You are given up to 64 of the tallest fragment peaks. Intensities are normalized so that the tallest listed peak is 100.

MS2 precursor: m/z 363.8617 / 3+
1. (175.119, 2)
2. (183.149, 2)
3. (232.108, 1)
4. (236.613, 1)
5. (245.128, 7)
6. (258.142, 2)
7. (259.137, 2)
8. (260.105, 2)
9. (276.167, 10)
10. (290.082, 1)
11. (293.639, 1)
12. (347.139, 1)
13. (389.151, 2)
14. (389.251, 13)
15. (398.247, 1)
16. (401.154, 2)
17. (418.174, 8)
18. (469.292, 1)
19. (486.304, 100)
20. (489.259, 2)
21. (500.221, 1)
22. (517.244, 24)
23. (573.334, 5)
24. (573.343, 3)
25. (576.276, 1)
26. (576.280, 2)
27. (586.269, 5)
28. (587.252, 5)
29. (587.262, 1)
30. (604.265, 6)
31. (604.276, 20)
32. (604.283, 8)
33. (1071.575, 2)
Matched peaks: 175.119 y1 +R, 276.167 y2 +T, 389.251 y3 +L, 486.304 y4 +P, 573.334 y5 +S, 258.142 b2 +KE, 418.174 b3 +C[Carbamidomethyl], 517.244 b4 +V, 604.276 b5 +S, 259.137 y2-NH3, 500.221 b4-NH3, 586.269 b5-H2O, 587.252 b5-NH3, 293.639 b5-H2O^2, 576.280 a5, 260.105 int C[Carbamidomethyl]V, 290.082 int EC[Carbamidomethyl], 347.139 int C[Carbamidomethyl]VS, 389.151 int EC[Carbamidomethyl]V
Candidate peptides:
  KEC[Carbamidomethyl]VSPLTR: low, 50%
  KEC[Carbamidomethyl]VSPITR: low, 50%
Measured neutral mass: 1088.563 Da

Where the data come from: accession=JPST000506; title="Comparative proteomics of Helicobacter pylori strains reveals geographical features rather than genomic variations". The sample was digested using trypsin.